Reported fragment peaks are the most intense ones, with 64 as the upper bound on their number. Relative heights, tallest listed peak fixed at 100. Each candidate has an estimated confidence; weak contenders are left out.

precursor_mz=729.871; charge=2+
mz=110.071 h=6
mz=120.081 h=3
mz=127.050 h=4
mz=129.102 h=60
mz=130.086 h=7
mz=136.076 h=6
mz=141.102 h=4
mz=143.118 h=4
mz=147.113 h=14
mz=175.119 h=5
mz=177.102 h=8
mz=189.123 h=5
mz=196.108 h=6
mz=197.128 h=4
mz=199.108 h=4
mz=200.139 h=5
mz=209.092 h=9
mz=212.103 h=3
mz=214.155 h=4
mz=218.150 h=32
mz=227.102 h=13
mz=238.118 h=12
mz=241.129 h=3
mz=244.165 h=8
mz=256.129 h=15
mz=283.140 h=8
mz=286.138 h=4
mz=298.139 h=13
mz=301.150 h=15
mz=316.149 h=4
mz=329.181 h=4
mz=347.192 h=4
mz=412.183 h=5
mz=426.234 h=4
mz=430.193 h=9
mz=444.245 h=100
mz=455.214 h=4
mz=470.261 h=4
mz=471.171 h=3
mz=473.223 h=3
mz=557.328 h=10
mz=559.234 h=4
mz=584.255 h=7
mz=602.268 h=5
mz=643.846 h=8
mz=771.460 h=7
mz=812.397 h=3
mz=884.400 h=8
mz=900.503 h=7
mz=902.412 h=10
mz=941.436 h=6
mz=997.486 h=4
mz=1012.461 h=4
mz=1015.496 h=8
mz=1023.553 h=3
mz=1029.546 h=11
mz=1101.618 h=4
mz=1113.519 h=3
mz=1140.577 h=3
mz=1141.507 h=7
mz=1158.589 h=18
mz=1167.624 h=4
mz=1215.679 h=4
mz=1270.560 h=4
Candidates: {"[+57.0215]-DKEEETLIPEAK": 0.75, "D[+57.0215]KEEETLIPEAK": 0.15}
Too few site-determining ions to place the modification firmly.
Protein match: Sodium/potassium/calcium exchanger 1 (SLC24A1, Q28139); Location: 684-695; Protein's organism: Bos taurus
Ions assigned (best match): 129.102 y1-H2O, 130.086 y1-NH3, 147.113 y1, 199.108 internal PE-CO, 200.139 y2-H2O, 209.092 internal PE-H2O, 218.150 y2, 227.102 internal PE, 283.140 b2-H2O, 298.139 internal PEA, 301.150 b2, 329.181 y3-H2O, 347.192 y3, 412.183 b3-H2O, 426.234 y4-H2O, 430.193 b3, 444.245 y4, 473.223 internal EETL, 557.328 y5, 559.234 b4, 643.846 y11^2, 771.460 y7, 884.400 b7-H2O, 900.503 y8, 902.412 b7, 997.486 b8-H2O, 1015.496 b8, 1029.546 y9, 1140.577 y10-H2O, 1158.589 y10

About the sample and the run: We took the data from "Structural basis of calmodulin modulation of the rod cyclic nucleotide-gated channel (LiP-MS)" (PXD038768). This one is from Bos taurus. Sample details: material: rod outer segment membranes. Protein cleavage by trypsin. How were the spectra acquired? On Orbitrap Exploris 480, using HCD.